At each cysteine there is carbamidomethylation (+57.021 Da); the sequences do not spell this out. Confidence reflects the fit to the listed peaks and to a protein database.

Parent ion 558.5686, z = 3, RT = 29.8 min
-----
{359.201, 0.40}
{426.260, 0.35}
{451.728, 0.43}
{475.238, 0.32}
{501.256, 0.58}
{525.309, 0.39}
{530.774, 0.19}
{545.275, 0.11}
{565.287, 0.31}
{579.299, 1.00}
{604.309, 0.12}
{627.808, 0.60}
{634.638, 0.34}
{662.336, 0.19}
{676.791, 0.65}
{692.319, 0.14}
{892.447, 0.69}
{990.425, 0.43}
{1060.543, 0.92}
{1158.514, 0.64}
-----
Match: none found
Precursor neutral mass: 1672.684 Da

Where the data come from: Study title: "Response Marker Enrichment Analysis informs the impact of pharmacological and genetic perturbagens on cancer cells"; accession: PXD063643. Source organism: Homo sapiens. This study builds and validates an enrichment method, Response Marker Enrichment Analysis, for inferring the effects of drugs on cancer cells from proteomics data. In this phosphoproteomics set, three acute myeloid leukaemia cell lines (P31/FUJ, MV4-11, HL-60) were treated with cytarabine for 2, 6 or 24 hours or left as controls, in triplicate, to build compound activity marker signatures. Recorded for this sample: strain: HL-60; material: acute myeloid leukaemia cell line cells; health: acute myeloid leukaemia; treatment: cytarabine; dose: 2 µM; time: 2 h; extract: phosphopeptide enrichment (TiO2). Enzyme: trypsin. Spectrometer: Q Exactive.